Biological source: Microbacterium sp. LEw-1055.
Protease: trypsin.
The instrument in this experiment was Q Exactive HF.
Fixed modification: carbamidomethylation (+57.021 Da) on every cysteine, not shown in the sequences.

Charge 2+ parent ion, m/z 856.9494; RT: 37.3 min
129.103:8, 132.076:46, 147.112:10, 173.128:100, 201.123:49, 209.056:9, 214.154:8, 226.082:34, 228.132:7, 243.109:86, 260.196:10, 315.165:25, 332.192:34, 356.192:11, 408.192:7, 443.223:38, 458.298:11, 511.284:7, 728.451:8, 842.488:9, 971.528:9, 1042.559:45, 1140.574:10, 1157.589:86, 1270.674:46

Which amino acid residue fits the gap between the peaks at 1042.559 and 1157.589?
Difference 115.030, in line with aspartate (D) (residue mass 115.027).

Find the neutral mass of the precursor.
The m/z less the proton mass (1.00728), all multiplied by 2, is 1711.884 Da.

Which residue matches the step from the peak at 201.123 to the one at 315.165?
Spacing 114.042 -> asparagine (N), residue mass 114.043.

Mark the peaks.
129.103 is y1-H2O, 147.112 is y1, 173.128 is a2, 201.123 is b2, 228.132 is LN internal, 243.109 is NQ internal, 260.196 is y2, 315.165 is b3, 356.192 is LNQ internal, 443.223 is b4, 458.298 is y4, 842.488 is y7, 971.528 is y8, 1042.559 is y9, 1140.574 is y10-NH3, 1157.589 is y10, 1270.674 is y11

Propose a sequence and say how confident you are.
1. SLNQIDAENNRPTLK (very high)

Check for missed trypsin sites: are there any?
No.

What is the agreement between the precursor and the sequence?
Calculation gives m/z 856.9499, hence an error of -0.6 ppm.

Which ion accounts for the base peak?
mz=173.128; ion=a2; description=the first 2 residues (SL), charge 1+, minus CO